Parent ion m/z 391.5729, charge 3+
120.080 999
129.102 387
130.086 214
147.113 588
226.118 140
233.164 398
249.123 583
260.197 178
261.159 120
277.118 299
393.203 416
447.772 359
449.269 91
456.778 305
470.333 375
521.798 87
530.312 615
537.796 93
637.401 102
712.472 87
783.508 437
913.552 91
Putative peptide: IFEANKPLLK (prob. 99%)
PTMs: none; Elemental formula: C56H93N13O14; Calculated mass: 1171.6965 Da; Error: +0.3 ppm; Cleavages seen: 7 of 9; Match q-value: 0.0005; Measured neutral mass: 1171.697 Da
Ion assignments:
120.080 999 imm(F)
129.102 387 y1-H2O
130.086 214 y1-NH3
147.113 588 y1
226.118 140 ?
233.164 398 a2
249.123 583 int. FE-CO
260.197 178 y2
261.159 120 b2
277.118 299 int. FE
393.203 416 ?
447.772 359 y8-H2O^2
449.269 91 ?
456.778 305 y8^2
470.333 375 y4
521.798 87 y9-NH3^2
530.312 615 y9^2
537.796 93 ?
637.401 102 ?
712.472 87 y6
783.508 437 y7
913.552 91 ?

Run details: The digestion used trypsin. The instrument was Orbitrap Astral.